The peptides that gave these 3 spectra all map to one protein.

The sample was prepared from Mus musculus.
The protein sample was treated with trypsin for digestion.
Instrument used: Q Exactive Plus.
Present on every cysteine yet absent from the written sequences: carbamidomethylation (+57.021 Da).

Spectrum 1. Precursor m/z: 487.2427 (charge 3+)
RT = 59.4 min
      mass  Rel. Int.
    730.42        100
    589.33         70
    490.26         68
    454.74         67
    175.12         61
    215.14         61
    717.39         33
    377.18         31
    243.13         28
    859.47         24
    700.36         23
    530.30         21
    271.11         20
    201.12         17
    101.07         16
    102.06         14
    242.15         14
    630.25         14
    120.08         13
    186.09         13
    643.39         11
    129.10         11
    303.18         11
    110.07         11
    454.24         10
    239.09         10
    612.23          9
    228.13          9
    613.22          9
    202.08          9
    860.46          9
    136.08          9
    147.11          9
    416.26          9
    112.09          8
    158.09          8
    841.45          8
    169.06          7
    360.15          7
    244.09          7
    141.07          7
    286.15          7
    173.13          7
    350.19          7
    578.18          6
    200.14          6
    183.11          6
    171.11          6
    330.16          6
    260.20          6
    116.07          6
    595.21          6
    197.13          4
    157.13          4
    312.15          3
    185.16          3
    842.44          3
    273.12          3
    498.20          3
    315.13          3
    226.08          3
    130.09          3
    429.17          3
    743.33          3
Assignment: ANENSNIQVLSDR 99%
Identified fragments: 175.12 (y1) | 377.18 (y3) | 490.26 (y4) | 589.33 (y5) | 717.39 (y6) | 186.09 (b2) | 315.13 (b3) | 429.17 (b4) | 630.25 (b6) | 743.33 (b7) | 273.12 (y2-NH3) | 360.15 (y3-NH3) | 700.36 (y6-NH3) | 350.19 (y6-H2O 2+) | 169.06 (b2-NH3) | 498.20 (b5-H2O) | 612.23 (b6-H2O) | 613.22 (b6-NH3) | 158.09 (a2) | 101.07 (Imm-Q) | 102.06 (Imm-E) | 112.09 (Imm-R-NH3)

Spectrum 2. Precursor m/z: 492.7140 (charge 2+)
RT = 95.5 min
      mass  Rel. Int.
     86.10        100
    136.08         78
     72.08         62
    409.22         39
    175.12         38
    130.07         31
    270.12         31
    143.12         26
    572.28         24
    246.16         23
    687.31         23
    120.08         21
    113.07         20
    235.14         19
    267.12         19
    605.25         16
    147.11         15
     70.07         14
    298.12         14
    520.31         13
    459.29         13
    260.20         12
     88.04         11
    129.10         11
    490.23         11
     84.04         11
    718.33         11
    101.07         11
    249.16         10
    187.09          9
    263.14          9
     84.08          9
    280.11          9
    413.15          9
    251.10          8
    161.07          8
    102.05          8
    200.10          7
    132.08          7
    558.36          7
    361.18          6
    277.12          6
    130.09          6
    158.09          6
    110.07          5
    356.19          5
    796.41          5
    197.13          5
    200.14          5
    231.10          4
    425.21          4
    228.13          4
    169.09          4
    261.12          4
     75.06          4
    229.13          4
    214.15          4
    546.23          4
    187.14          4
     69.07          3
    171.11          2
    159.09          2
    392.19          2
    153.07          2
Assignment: [-17.0265]-QWDYYAR 99%
Identified fragments: 175.12 (y1) | 246.16 (y2) | 409.22 (y3) | 572.28 (y4) | 687.31 (y5) | 298.12 (b2) | 413.15 (b3) | 158.09 (y1-NH3) | 229.13 (y2-NH3) | 392.19 (y3-NH3) | 280.11 (b2-H2O) | 84.04 (a1) | 270.12 (a2) | 88.04 (Imm-D) | 101.07 (Imm-Q) | 136.08 (Imm-Y) | 159.09 (Imm-W)

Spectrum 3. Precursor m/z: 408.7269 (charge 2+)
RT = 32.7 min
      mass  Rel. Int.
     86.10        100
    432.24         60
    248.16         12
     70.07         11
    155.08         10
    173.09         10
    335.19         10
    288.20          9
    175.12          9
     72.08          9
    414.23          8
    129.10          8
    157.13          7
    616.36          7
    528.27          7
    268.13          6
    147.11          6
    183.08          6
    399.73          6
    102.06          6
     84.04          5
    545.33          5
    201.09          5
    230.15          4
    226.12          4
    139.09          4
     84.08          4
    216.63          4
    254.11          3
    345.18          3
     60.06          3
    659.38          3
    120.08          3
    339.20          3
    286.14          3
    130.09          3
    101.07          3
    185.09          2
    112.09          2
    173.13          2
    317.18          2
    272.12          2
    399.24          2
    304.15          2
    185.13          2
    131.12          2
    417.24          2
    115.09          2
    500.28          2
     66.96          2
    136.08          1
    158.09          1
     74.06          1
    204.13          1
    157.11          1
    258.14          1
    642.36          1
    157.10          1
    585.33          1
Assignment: EAALPSTK 99%
Identified fragments: 147.11 (y1) | 248.16 (y2) | 335.19 (y3) | 432.24 (y4) | 216.63 (y4 2+) | 545.33 (y5) | 616.36 (y6) | 201.09 (b2) | 272.12 (b3) | 129.10 (y1-H2O) | 130.09 (y1-NH3) | 230.15 (y2-H2O) | 317.18 (y3-H2O) | 414.23 (y4-H2O) | 183.08 (b2-H2O) | 254.11 (b3-H2O) | 102.06 (a1) | 173.09 (a2) | 157.10 (PS-CO internal) | 157.13 (AL-CO internal) | 185.09 (PS internal) | 185.13 (AL internal) | 268.13 (PST-H2O internal) | 286.14 (PST internal) | 70.07 (Imm-P) | 74.06 (Imm-T) | 84.04 (Imm-E-H2O) | 84.08 (Imm-K-NH3) | 86.10 (Imm-L/I)

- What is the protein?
  Pre-mRNA 3'-end-processing factor FIP1 (Fip1l1, Q9D824).

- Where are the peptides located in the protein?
  EAALPSTK (223-230), ANENSNIQVLSDR (308-320), QWDYYAR (435-441).

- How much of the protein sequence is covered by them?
  That is 28 of 581 residues, so 5%.